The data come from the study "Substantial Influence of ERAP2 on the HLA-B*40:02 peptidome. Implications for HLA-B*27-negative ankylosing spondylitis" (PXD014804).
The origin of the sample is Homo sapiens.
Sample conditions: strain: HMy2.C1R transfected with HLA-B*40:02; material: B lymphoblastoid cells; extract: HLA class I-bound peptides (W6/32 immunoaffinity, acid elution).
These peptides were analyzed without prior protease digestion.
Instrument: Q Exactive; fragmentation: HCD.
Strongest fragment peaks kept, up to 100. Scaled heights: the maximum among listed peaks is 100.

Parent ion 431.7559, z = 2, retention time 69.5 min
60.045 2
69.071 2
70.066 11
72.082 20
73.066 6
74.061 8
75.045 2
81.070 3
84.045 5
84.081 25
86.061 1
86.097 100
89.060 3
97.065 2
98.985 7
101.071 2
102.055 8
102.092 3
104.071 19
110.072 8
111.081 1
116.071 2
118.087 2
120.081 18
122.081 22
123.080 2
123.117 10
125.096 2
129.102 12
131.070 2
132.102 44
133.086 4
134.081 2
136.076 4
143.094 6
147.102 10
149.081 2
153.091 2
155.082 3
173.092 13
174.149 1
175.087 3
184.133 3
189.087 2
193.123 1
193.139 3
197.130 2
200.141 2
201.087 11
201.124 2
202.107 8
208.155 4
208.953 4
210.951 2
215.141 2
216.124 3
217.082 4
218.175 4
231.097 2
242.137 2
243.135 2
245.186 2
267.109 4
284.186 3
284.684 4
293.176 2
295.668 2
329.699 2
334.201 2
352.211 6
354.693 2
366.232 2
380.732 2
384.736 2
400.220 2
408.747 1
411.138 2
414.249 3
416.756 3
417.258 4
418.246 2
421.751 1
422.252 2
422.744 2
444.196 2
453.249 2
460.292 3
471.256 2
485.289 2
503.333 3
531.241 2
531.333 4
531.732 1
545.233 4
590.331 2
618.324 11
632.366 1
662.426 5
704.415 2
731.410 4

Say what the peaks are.
immonium E-H2O (84.045); immonium K-NH3 (84.081); immonium L/I (86.097); immonium E (102.055); immonium F (120.081); y1 (132.102); a2 (173.092); b2 (201.087); y2 (245.186); b4 (400.220); AKAF internal (418.246); b5-H2O (453.249); KAFI internal (460.292); b5 (471.256); a6 (590.331); b6 (618.324); y6 (662.426); b7 (731.410)

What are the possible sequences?
AEAKAFIL (0.95)

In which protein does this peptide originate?
Mitogen-activated protein kinase kinase kinase 5 (MAP3K5, Q99683), residues 909 to 916.

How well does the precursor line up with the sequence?
Calculated m/z: 431.7553; error: +1.4 ppm.

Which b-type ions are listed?
b2, b4, b5, b6 and b7.